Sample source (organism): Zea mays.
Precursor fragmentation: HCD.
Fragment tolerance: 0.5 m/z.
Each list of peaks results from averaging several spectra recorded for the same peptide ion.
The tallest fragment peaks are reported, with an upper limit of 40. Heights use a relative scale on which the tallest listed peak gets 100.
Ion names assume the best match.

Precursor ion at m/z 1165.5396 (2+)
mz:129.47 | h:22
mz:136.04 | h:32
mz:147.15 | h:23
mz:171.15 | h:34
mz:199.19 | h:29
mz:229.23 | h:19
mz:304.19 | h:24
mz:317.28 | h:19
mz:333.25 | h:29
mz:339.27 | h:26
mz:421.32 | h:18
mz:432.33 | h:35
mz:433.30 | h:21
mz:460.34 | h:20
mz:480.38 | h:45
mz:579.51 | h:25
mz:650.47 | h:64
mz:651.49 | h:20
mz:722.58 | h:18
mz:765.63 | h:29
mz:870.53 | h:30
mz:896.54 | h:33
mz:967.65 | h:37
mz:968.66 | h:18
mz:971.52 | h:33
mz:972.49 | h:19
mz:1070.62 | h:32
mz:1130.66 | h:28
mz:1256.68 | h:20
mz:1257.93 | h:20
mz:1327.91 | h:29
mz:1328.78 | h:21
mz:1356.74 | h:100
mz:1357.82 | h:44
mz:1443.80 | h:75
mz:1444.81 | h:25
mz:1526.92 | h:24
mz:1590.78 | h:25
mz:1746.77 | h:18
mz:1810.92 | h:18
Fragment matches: 1356.74 [y12], 1443.80 [y13], 650.47 [y6], 480.38 [y4], 1357.82 [y12 iso1], 967.65 [y9], 171.15 [a2], 896.54 [y8], 136.04 [imm Y], 333.25 [y3], 765.63 [y7], 199.19 [b2], 1130.66 [y10], 339.27 [b4-H2O], 1444.81 [y13 iso1], 1590.78 [y14], 147.15 [y1], 651.49 [y6 iso1], 229.23 [y2-NH3], 1810.92 [y16], 722.58 [y13²⁺ or b7-H2O], 968.66 [y9 iso1]
Best match: VVGTYGYM(ox)SPEYAMDGIFSVK - 99%
Modifications: oxidation on M8; Molecular formula: C106H156N22O33S2; Calculated mass: 2329.0647 Da; Order not fixed by the main ion series: G3-Y5, G6-Y7, P10-E11, G16-I17, S19-V20